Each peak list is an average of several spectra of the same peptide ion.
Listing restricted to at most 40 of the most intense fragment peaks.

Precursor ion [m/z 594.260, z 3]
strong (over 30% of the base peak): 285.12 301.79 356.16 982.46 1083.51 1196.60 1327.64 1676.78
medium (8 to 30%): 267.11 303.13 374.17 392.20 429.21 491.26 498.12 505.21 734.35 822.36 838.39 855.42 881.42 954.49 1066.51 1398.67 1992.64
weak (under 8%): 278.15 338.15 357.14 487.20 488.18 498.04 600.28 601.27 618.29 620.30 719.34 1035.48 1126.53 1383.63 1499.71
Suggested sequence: NSTAMLT(+79.97)TFNEVNMK (confidence 0.55); or NSTAMLTT(+79.97)FNEVNMK (confidence 0.45)
Positional isomers that this scan does not fully resolve.
Protein: Dihydrolipoyllysine-residue succinyltransferase component of 2-oxoglutarate dehydrogenase complex (sucB, P0AFG6)
Interpreted peaks, assuming the first:
- b4-H2O, 356.16
- b3-H2O, 285.12
- y8, 982.46
- y3, 392.20
- b4, 374.17
- y7, 881.42
- y6, 734.35
- b5, 505.21
- y4, 491.26
- b3, 303.13
- y2, 278.15
- y5, 620.30
- b6, 618.29
- b5-NH3, 488.18
- b5-H2O, 487.20
- b4-NH3, 357.14
- b6-H2O, 600.28
- b6-NH3, 601.27

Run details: Sampled organism(s): Escherichia coli. Fragmentation = HCD.